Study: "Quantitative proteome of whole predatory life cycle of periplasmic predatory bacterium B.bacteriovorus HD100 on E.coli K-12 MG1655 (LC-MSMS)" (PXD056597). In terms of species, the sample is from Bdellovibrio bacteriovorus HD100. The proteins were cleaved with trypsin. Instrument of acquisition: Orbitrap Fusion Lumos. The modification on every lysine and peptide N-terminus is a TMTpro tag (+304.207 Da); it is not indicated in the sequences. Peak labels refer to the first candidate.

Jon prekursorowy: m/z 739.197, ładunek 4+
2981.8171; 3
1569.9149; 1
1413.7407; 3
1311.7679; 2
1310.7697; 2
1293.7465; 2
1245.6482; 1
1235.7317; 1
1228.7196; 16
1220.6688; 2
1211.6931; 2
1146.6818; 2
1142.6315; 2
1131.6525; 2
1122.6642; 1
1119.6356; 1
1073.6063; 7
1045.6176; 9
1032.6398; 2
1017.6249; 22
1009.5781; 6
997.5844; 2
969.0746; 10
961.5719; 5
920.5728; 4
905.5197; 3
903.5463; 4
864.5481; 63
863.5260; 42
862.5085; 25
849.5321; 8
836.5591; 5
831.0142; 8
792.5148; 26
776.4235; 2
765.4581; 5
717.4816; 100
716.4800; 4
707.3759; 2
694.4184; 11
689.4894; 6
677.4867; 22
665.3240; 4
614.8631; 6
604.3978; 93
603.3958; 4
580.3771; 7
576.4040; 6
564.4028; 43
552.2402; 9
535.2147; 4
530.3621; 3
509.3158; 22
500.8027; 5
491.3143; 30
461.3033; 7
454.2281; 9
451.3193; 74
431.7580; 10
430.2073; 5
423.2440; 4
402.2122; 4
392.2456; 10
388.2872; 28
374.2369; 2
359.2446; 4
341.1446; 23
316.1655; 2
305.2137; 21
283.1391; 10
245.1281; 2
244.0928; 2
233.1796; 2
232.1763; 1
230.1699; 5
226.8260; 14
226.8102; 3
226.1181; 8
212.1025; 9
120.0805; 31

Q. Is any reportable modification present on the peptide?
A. None to report.

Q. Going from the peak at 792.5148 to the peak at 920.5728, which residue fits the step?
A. Difference 128.0580, in line with glutamine (Q) (residue mass 128.0586).

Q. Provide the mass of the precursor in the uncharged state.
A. Applying (m/z − 1.00728) × 4 yields 2952.759 Da.

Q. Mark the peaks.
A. 120.0805 (immonium F) | 212.1025 (internal PN) | 226.1181 (internal PQ) | 244.0928 (internal QD) | 245.1281 (internal FP) | 283.1391 (internal PAN) | 305.2137 (whole tag) | 316.1655 (internal FPA) | 341.1446 (internal PQD) | 392.2456 (b1) | 430.2073 (internal FPAN) | 451.3193 (y1) | 454.2281 (internal PQDL) | 491.3143 (b2) | 500.8027 (y6-NH3++) | 509.3158 (y6++) | 530.3621 (internal KP) | 552.2402 (internal PNPQD) | 564.4028 (y2) | 576.4040 (a3) | 580.3771 (internal FK) | 604.3978 (b3) | 614.8631 (y8++) | 665.3240 (internal PNPQDL) | 677.4867 (y3) | 689.4894 (a4) | 694.4184 (internal NFK) | 717.4816 (b4) | 765.4581 (internal ANFK) | 792.5148 (y4) | 831.0142 (y9++) | 836.5591 (a5) | 862.5085 (internal PANFK) | 863.5260 (b10++) | 864.5481 (b5) | 903.5463 (y5-NH3) | 920.5728 (y5) | 961.5719 (y11++) | 969.0746 (b12++) | 1017.6249 (y6) | 1032.6398 (b7) | 1045.6176 (y13++) | 1146.6818 (b8) | 1211.6931 (y8-NH3) | 1228.7196 (y8) | 1293.7465 (b9)

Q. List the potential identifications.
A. SVLIFPANFKPNPQDLIK
Reliability: 0.99
Not ruled out: nothing close

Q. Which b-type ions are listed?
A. b1, b2, b3, b4, b5, b7, b8, b9, b10 and b12.

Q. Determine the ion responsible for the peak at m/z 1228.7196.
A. The identity of the m/z 1228.7196 peak is y8: the last 8 residues (PNPQDLIK), charge 1+.

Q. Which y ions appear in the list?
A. y1, y2, y3, y4, y5, y6, y8, y9, y11 and y13.

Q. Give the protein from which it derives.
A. Protein containing CheY-like receiver (Bd2469, Q6MKD1), residues 77 to 94.